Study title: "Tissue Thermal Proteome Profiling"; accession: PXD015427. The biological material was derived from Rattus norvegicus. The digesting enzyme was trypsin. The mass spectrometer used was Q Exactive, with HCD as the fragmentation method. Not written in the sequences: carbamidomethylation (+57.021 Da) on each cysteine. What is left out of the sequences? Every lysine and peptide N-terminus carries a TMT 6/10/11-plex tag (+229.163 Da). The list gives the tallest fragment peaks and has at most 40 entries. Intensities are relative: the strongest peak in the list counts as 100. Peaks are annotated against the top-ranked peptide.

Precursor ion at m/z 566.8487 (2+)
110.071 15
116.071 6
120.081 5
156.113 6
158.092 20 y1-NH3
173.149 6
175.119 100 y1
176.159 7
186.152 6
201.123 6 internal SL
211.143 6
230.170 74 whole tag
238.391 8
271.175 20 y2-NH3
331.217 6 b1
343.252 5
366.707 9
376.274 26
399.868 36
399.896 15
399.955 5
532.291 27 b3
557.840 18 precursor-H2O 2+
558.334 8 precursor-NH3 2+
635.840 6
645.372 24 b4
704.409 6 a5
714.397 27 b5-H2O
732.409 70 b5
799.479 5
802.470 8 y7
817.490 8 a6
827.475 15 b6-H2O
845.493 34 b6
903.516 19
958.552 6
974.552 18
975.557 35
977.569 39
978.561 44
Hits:
1) TNSLSLIR (0.98)
Chemical formula: C46[13C]4H90N13[15N]O15 | Share of listed intensity explained: 59% | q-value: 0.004 | From protein: Hyccin PI4KA lipid kinase complex subunit 2 (Hycc2, A0ABK0LQQ4) | Residues: 526-533 | Protein's organism: Rattus norvegicus